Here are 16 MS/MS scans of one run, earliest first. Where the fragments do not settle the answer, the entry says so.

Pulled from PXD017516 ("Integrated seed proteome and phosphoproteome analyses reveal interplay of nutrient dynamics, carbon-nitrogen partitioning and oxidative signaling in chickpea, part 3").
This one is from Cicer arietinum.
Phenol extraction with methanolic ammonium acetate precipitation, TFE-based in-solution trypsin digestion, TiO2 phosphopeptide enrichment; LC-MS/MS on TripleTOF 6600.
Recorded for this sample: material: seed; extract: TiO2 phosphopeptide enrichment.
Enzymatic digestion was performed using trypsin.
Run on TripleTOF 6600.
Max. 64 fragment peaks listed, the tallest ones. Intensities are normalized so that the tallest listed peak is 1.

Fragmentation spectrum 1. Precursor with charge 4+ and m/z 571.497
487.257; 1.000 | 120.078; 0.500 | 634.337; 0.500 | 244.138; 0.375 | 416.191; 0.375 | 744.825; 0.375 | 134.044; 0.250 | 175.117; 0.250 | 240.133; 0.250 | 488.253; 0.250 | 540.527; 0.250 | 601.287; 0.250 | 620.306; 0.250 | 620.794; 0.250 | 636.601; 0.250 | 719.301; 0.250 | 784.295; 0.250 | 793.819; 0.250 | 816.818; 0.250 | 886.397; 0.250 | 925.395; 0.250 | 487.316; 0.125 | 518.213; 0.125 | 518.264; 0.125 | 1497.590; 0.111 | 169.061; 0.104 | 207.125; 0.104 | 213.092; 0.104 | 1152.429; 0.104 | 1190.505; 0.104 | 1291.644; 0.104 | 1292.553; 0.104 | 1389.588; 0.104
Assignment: QTFGM(+15.99)TNDDQDKDHFPTNR
Chance of being right: 60%
Peak annotations: 487.26 = y4, 120.08 = imm(F), 634.34 = y5, 244.14 = y4^2, 416.19 = b4-H2O, 175.12 = y1, 620.31 = y10-H2O^2, 620.79 = y10-NH3^2, 816.82 = b14-NH3^2, 925.40 = y15^2

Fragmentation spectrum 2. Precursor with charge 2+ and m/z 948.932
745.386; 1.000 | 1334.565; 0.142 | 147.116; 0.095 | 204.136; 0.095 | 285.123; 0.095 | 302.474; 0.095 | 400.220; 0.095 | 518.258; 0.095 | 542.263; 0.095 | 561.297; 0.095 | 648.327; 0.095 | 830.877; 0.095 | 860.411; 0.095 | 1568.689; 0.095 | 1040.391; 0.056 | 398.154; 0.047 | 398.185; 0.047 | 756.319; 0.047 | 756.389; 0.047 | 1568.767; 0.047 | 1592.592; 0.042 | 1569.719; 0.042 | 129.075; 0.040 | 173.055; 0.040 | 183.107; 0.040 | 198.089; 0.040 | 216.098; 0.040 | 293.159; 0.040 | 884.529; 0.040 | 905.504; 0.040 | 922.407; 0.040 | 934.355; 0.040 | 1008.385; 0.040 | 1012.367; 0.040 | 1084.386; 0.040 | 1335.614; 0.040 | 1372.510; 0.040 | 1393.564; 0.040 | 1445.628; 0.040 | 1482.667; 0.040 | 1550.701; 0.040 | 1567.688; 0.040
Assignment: LSQSFSGSQDDPSSGNVGK
Chance of being right: 90%
Elemental formula: C77H121N23O33 | Explained intensity: 53% | Protein match: Phosphatidylinositol 3,4,5-trisphosphate 3-phosphatase and protein-tyrosine-phosphatase PTEN2A (LOC101488625, A0A1S2Y0R9) | Stretches of unproven order: L1-Q3, S4-F5, S6-D10, S14-V17, G18-K19
Peak annotations: 745.39 = y8, 1334.57 = y14, 204.14 = y2, 400.22 = y4-NH3, 561.30 = y6, 648.33 = y7, 860.41 = y9, 1568.69 = y16, 198.09 = int SQ-H2O, 216.10 = int SQ, 1550.70 = y16-H2O

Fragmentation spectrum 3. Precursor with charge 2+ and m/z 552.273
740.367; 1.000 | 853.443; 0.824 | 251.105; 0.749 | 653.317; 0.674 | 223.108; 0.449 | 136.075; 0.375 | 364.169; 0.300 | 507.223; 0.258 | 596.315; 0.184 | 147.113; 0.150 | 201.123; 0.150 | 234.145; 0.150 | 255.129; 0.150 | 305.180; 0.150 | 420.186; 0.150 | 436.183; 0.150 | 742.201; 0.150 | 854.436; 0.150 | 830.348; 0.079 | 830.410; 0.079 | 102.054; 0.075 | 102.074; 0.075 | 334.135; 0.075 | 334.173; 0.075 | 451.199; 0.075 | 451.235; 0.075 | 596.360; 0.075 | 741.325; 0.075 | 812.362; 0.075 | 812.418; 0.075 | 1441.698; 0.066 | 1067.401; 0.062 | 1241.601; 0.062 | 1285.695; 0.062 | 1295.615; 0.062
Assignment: SYISGYQASK
Chance of being right: 99%
Elemental formula: C49H74N12O17 | Explained intensity: 70% | Protein match: Elongation factor 1-delta 2-like (LOC101496460, A0A1S2YMU0) | Stretches of unproven order: S1-Y2, Y6-Q7
Peak annotations: 740.37 = y7, 853.44 = y8, 251.11 = b2, 653.32 = y6, 223.11 = a2, 136.08 = imm(Y), 596.32 = y5, 147.11 = y1, 201.12 = int IS, 234.15 = y2, 305.18 = y3, 420.19 = int GYQA, 436.18 = int SGYQ

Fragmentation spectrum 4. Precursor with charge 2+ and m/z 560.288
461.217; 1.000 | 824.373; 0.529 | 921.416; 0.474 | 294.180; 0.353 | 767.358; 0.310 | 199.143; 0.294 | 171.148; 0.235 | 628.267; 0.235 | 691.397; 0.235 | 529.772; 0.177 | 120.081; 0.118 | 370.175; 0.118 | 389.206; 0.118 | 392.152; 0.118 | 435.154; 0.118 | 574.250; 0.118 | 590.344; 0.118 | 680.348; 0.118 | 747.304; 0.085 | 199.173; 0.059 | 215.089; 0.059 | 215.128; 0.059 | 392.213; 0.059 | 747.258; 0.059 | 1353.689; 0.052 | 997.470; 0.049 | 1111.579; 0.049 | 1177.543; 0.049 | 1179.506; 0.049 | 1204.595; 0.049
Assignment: VVPGSGAEEFK
Chance of being right: 90%
Elemental formula: C50H78N12O17 | Explained intensity: 52% | Protein match: Acetyltransferase component of pyruvate dehydrogenase complex (LOC101492264, A0A1S2YV53) | Stretches of unproven order: S5-E9, F10-K11
Peak annotations: 461.22 = y9^2, 824.37 = y8, 294.18 = y2, 767.36 = y7, 199.14 = b2, 171.15 = a2, 120.08 = imm(F)

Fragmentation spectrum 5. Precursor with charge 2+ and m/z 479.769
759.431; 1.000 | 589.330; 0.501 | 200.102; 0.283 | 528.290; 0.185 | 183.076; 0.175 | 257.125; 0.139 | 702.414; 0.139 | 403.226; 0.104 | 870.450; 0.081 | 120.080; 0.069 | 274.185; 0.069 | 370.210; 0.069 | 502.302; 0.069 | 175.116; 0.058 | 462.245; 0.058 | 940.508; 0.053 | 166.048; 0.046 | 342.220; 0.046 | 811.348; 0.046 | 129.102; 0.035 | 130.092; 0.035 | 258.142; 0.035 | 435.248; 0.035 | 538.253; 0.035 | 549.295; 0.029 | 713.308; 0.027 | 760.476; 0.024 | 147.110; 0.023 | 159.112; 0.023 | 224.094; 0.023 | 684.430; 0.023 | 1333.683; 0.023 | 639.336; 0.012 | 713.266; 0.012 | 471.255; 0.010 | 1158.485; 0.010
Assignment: AQGISVEVR
Chance of being right: 99%
Elemental formula: C40H71N13O14 | Explained intensity: 75% | Protein match: Transportin-1 (LOC101504261, A0A1S2Y1Y7) | Stretches of unproven order: A1-Q2
Peak annotations: 759.43 = y7, 589.33 = y5, 200.10 = b2, 183.08 = b2-NH3, 257.13 = b3, 702.41 = y6, 403.23 = y3, 274.19 = y2, 370.21 = b4, 502.30 = y4, 175.12 = y1, 258.14 = int GIS, 435.25 = y8-H2O^2, 471.26 = precursor-NH3^2

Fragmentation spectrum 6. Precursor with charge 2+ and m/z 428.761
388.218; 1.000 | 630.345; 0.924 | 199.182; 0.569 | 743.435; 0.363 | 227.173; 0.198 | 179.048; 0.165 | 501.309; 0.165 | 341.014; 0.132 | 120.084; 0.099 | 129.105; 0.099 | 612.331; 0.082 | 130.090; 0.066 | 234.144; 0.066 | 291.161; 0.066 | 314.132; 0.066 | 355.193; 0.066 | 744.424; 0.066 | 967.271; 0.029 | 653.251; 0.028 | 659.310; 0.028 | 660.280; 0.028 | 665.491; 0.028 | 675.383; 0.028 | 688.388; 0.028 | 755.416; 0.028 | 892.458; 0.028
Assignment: LLEIPGSK
Chance of being right: 99%
Elemental formula: C39H69N9O12 | Explained intensity: 77% | Protein match: Delta-1-pyrroline-5-carboxylate dehydrogenase 12A1, mitochondrial (LOC101490107, A0A1S2YRI8) | Stretches of unproven order: S7-K8
Peak annotations: 388.22 = y4, 630.35 = y6, 199.18 = a2, 743.44 = y7, 227.17 = b2, 501.31 = y5, 612.33 = y6-H2O, 234.14 = y2, 291.16 = y3

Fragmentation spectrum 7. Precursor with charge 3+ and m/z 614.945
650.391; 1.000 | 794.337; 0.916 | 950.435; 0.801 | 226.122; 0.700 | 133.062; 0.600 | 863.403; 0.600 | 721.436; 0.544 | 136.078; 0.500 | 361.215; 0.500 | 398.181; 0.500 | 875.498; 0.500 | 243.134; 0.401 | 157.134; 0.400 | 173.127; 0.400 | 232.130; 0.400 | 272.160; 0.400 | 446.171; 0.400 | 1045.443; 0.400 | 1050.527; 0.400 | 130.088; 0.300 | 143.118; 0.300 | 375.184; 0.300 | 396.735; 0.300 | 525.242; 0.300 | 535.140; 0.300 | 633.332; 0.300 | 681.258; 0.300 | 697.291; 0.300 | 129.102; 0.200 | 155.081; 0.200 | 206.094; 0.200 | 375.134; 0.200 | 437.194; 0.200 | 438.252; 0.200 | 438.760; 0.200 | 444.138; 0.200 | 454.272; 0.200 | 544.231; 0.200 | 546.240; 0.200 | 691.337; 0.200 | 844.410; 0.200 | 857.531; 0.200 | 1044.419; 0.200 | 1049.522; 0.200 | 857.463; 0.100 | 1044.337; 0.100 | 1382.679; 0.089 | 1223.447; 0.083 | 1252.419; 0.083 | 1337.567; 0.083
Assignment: IEDC(+57.02)YIVSGDDC(+57.02)VAVK
Chance of being right: 90%
Elemental formula: C77H123N19O29S2 | Explained intensity: 30% | Stretches of unproven order: I1-E2, D3-Y5, G9-D10, D11-K16
Peak annotations: 794.34 = b6, 950.44 = y9, 863.40 = y8, 136.08 = imm(Y), 243.13 = b2, 446.17 = int DC(+57.02)VA, 130.09 = y1-NH3, 525.24 = y10^2, 681.26 = b5, 129.10 = y1-H2O, 375.13 = int DC(+57.02)V, 691.34 = y6

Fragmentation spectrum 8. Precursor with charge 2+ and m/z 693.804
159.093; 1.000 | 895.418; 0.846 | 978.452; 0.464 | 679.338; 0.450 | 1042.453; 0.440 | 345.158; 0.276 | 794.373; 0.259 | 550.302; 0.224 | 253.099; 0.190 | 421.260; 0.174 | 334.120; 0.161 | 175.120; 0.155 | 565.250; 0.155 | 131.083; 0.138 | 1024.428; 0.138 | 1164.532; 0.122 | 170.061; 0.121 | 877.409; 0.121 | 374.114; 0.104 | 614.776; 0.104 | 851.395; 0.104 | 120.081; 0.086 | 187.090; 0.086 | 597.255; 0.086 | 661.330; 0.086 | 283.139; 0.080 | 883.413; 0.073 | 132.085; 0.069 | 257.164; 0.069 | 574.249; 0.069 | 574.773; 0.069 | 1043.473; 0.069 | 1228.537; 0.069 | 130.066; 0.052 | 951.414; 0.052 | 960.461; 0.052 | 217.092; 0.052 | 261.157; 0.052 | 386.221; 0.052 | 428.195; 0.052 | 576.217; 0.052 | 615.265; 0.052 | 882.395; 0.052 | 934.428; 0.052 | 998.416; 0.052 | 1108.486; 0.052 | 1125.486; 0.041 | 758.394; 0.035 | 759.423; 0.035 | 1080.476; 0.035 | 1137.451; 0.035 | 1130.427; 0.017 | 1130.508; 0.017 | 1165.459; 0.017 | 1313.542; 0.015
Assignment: SAWM(+15.99)TDEEFVR
Chance of being right: 99%
Elemental formula: C60H87N15O21S | Explained intensity: 62% | Protein match: Lipoxygenase (LOC101491283, A0A1S2XBN2) | Stretches of unproven order: S1-A2, F9-V10
Peak annotations: 159.09 = imm(W), 895.42 = y7, 679.34 = y5, 1042.45 = y8, 345.16 = b3, 794.37 = y6, 550.30 = y4, 421.26 = y3, 175.12 = y1, 131.08 = a2, 1164.53 = y9-CH4SO, 877.41 = y7-H2O, 614.78 = y9^2, 120.08 = imm(F), 661.33 = y5-H2O, 257.16 = y2-NH3, 1228.54 = y9, 428.20 = b4-CH4SO

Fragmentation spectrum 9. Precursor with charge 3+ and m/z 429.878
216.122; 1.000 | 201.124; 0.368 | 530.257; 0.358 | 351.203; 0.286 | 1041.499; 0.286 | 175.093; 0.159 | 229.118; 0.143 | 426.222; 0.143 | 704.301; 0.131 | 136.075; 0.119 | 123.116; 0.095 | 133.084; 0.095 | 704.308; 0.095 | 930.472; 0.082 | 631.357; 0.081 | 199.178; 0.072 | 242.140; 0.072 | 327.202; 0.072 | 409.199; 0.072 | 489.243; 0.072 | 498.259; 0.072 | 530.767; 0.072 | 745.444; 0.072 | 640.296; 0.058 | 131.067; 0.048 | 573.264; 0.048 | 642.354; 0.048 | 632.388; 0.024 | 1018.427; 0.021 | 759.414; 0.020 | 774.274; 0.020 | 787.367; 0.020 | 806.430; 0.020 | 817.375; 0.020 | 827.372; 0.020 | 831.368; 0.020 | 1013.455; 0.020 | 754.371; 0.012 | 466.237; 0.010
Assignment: DLELLMM(+15.99)HNR
Chance of being right: 95%
Not ruled out: DLELLM(+15.99)MHNR 5%
The fragments leave the site open.
Elemental formula: C53H90N16O17S2 | Explained intensity: 39% | Stretches of unproven order: D1-L2, H8-R10
Peak annotations, assuming the first: 201.12 = a2, 530.26 = y8^2, 1041.50 = y8-H2O, 229.12 = b2, 426.22 = y3, 704.30 = y5, 930.47 = y7, 409.20 = y6^2, 498.26 = y8-CH4SO^2, 573.26 = y4, 817.38 = y6

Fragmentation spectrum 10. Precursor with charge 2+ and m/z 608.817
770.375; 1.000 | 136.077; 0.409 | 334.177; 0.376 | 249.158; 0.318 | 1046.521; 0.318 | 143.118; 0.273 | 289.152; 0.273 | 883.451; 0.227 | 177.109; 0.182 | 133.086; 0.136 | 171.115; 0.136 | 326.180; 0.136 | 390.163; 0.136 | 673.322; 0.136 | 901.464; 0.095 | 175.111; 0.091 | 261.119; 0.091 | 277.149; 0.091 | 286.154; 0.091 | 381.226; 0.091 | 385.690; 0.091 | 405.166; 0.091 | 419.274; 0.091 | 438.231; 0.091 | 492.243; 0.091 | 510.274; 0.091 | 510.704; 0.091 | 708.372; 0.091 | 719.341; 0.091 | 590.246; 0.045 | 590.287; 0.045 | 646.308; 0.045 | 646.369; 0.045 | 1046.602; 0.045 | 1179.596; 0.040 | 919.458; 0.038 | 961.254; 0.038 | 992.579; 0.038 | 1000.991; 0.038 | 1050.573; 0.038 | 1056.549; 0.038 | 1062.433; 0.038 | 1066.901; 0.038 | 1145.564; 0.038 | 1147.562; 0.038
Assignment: AVYLPYESFK
Chance of being right: 90%
Elemental formula: C60H85N11O16 | Explained intensity: 50% | Protein match: Conserved oligomeric Golgi complex subunit 7 (LOC101499811, A0A1S2YKX6) | Stretches of unproven order: A1-V2, Y6-K10
Peak annotations: 770.38 = y6, 136.08 = imm(Y), 334.18 = b3, 1046.52 = y8, 143.12 = a2, 883.45 = y7, 171.12 = b2, 673.32 = y5, 385.69 = y6^2, 492.24 = y4-H2O

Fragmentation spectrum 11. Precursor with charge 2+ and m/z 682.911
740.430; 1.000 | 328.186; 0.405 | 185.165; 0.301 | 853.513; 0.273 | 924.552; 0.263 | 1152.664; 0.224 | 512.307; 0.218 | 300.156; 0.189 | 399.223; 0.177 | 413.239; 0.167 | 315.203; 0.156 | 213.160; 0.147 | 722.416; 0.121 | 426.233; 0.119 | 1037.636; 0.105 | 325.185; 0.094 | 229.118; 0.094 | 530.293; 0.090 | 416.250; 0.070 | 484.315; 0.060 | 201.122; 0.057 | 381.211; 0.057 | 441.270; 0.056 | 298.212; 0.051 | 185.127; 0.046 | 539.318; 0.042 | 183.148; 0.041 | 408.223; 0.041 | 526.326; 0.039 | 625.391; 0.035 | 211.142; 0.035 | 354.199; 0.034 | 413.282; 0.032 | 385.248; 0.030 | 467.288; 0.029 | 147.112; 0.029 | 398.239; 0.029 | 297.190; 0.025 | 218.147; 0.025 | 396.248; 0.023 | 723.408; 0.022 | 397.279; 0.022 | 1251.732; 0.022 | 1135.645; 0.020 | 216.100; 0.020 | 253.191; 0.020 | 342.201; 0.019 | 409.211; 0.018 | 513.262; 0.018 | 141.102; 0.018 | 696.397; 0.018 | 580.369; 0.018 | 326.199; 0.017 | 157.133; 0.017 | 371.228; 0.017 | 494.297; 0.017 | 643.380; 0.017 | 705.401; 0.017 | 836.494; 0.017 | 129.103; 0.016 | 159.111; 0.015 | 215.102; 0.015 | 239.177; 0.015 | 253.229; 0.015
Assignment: IVDLAIPINTPAK
Chance of being right: 99%
Elemental formula: C63H109N15O18 | Explained intensity: 90% | Protein match: Provicilin-like (LOC101510367, A0A1S2XYZ0) | Stretches of unproven order: none
Peak annotations: 740.43 = y7, 328.19 = b3, 185.17 = a2, 853.51 = y8, 924.55 = y9, 1152.66 = y11, 512.31 = b5, 300.16 = int DLA, 399.22 = y4-NH3, 413.24 = int DLAI, 315.20 = y3, 213.16 = b2, 722.42 = y7-H2O, 426.23 = int PINT, 1037.64 = y10, 325.19 = int PIN, 229.12 = int DL, 530.29 = y5, 416.25 = y4, 484.32 = a5, 201.12 = y2-NH3, 441.27 = b4, 298.21 = int LAI, 185.13 = int LA, 183.15 = int IP-CO, 625.39 = b6, 211.14 = int IP, 147.11 = y1, 398.24 = y4-H2O, 297.19 = y3-H2O, 218.15 = y2, 723.41 = y7-NH3, 1251.73 = y12, 1135.65 = y11-NH3, 216.10 = int NT, 513.26 = y5-NH3, 157.13 = int LA-CO, 494.30 = b5-H2O, 643.38 = y6, 836.49 = y8-NH3, 129.10 = y1-H2O, 215.10 = int VD

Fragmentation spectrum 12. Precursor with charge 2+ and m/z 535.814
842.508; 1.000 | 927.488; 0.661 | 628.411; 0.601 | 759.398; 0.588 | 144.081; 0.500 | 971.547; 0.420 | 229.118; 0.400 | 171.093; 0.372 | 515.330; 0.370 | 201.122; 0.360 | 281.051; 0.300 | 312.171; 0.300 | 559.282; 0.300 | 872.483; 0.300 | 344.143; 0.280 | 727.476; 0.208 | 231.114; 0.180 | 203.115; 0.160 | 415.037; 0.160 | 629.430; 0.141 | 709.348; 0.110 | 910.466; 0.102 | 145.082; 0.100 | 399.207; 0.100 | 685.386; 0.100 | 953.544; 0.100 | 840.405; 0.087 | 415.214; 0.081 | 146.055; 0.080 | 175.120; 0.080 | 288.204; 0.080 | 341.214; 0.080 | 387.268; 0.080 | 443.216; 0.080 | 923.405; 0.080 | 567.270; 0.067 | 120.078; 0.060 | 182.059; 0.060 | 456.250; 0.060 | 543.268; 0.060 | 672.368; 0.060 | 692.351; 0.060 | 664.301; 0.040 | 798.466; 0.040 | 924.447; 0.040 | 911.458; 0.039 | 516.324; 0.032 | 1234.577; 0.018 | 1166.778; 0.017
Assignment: VEDVLQVLR
Chance of being right: 99%
Elemental formula: C47H83N13O15 | Explained intensity: 42% | Protein match: Histidine biosynthesis bifunctional protein hisIE, chloroplastic (LOC101489383, A0A1S2XQV1) | Stretches of unproven order: none
Peak annotations: 842.51 = y7, 628.41 = y5, 971.55 = y8, 229.12 = b2, 515.33 = y4, 201.12 = a2, 344.14 = b3, 727.48 = y6, 953.54 = y8-H2O, 175.12 = y1, 288.20 = y2, 387.27 = y3, 443.22 = b4

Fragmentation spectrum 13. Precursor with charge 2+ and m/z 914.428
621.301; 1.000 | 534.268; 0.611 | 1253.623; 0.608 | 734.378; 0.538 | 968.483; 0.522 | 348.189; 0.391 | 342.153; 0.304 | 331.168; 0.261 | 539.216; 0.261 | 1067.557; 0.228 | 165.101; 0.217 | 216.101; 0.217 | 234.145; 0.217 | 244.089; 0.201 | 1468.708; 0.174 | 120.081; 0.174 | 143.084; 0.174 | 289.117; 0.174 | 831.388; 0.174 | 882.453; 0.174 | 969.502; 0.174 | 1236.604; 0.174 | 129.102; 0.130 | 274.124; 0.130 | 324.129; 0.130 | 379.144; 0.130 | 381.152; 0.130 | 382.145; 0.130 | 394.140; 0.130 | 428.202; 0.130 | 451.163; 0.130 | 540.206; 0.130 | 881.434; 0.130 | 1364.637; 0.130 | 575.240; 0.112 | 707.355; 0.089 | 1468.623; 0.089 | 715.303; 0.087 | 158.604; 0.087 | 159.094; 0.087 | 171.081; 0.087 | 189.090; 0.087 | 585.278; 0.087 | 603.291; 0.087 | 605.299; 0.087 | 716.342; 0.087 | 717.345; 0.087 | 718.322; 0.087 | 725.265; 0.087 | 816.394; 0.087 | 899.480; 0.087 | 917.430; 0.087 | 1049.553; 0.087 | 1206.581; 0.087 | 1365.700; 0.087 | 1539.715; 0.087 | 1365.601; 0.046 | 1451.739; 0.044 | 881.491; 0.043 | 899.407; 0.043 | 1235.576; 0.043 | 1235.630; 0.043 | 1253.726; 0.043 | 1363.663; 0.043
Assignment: GSGSASQGEVSFLSWNSK
Chance of being right: 99%
Elemental formula: C78H118N22O29 | Explained intensity: 54% | Protein match: Protein transport protein SEC31 homolog B (LOC101503285, A0A1S2Z748) | Stretches of unproven order: G1-S4, S6-Q7, G8-E9, S11-F12, S17-K18
Peak annotations: 621.30 = y5, 534.27 = y4, 1253.62 = y11, 734.38 = y6, 968.48 = y8, 348.19 = y3, 331.17 = y3-NH3, 1067.56 = y9, 234.15 = y2, 1468.71 = y13, 120.08 = imm(F), 289.12 = b4, 1236.60 = y11-NH3, 129.10 = y1-H2O, 1364.64 = y12-NH3, 575.24 = b7, 159.09 = imm(W), 603.29 = y5-H2O, 717.35 = y6-NH3, 1049.55 = y9-H2O, 1363.66 = y12-H2O

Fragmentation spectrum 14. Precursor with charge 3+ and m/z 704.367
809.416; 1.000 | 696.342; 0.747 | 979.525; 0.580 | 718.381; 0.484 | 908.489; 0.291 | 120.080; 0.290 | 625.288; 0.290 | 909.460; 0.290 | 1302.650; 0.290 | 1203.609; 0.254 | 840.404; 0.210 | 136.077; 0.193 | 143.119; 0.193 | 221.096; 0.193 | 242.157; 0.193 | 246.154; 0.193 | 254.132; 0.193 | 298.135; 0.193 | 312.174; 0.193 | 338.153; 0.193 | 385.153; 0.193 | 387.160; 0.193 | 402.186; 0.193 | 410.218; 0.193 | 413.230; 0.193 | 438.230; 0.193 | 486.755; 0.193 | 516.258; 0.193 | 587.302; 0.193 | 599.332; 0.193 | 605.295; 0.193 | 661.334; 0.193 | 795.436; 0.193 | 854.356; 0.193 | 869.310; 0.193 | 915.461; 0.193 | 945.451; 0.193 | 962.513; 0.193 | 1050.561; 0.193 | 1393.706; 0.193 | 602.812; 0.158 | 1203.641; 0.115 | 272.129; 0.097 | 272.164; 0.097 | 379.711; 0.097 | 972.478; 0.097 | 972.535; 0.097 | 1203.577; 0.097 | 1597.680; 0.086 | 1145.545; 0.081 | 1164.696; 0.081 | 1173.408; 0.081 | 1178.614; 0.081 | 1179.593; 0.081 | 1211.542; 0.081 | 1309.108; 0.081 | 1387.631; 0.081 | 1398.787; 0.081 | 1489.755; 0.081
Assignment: EHAPVALGASGAAAVIAESYAR
Chance of being right: 90%
Elemental formula: C92H147N27O30 | Explained intensity: 48% | Protein match: 3-isopropylmalate dehydratase (LOC101505367, A0A1S2YME6) | Stretches of unproven order: E1-A6, G8-S10, G11-A12, E18-Y20, A21-R22
Peak annotations: 809.42 = y7, 696.34 = y6, 979.53 = y9, 718.38 = b7, 908.49 = y8, 625.29 = y5, 1203.61 = b14, 136.08 = imm(Y), 246.15 = y2, 486.76 = b11-H2O^2, 516.26 = b5-H2O, 587.30 = b6-H2O, 605.30 = b6, 915.46 = b10-H2O, 962.51 = y9-NH3, 1050.56 = y10, 1393.71 = y15, 972.48 = b11-H2O, 1178.61 = y12, 1489.76 = y16-NH3

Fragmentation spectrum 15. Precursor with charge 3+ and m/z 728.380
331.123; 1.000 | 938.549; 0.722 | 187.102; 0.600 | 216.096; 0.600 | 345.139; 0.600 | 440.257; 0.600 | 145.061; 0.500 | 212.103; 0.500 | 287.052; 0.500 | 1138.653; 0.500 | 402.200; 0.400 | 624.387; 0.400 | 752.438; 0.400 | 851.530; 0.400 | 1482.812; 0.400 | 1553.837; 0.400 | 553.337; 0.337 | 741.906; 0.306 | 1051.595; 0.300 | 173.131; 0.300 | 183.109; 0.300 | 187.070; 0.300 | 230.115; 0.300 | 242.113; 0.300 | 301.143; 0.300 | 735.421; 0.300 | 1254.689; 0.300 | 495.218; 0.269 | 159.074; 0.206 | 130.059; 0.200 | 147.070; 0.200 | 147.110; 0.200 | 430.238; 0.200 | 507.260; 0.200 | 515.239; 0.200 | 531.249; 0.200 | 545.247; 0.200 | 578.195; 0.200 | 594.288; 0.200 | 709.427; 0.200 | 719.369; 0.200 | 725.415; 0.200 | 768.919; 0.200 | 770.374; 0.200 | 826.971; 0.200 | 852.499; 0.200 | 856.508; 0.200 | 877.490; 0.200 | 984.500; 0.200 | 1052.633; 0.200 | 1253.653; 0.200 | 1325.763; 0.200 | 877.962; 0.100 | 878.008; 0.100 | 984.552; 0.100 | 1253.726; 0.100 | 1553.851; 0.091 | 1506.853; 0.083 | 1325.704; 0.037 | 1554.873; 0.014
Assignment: SGADVTVASAADSLSVQALHGVK
Chance of being right: 99%
Elemental formula: C92H155N27O34 | Explained intensity: 48% | Protein match: Protein DJ-1 homolog B (LOC101502185, A0A1S2XJ89) | Stretches of unproven order: S1-G2, S9-D12, S13-L14, S15-V16, H20-K23
Peak annotations: 331.12 = b4, 938.55 = y9, 216.10 = b3, 440.26 = y4, 145.06 = b2, 212.10 = int ASA-H2O, 1138.65 = y11, 624.39 = y6, 752.44 = y7, 1482.81 = y15, 1553.84 = y16, 553.34 = y5, 741.91 = y15^2, 187.07 = int AD, 230.12 = int ASA, 735.42 = y7-NH3, 531.25 = b6, 768.92 = y16-NH3^2, 770.37 = b9-H2O, 877.49 = y18^2

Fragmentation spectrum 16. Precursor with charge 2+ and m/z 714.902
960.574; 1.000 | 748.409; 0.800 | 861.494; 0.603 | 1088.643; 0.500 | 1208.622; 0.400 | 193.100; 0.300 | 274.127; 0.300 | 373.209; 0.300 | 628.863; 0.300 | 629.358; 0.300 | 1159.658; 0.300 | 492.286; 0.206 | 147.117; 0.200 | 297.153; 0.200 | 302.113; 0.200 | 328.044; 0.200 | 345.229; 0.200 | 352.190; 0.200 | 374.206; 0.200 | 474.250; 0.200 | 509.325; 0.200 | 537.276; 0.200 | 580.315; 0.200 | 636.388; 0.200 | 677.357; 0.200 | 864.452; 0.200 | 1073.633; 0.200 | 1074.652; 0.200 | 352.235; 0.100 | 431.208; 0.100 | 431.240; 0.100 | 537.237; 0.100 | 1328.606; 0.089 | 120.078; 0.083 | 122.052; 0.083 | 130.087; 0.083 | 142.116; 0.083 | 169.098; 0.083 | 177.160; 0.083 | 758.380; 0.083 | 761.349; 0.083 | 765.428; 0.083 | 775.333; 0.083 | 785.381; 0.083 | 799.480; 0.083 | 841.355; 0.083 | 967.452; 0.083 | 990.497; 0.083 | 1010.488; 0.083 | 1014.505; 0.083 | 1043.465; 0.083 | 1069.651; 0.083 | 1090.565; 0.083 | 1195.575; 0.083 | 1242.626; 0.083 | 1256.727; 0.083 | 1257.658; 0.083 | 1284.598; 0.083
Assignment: ATPAQVLANAFGLR
Chance of being right: 99%
Elemental formula: C64H105N19O18 | Explained intensity: 32% | Protein match: Legumin J-like (LOC101501269, A0A1S2XVG1) | Stretches of unproven order: A1-T2, A4-Q5, A8-A10, G12-R14
Peak annotations: 960.57 = y9, 748.41 = y7, 861.49 = y8, 628.86 = y12^2, 1159.66 = y11, 492.29 = y4, 345.23 = y3, 120.08 = imm(F), 1256.73 = y12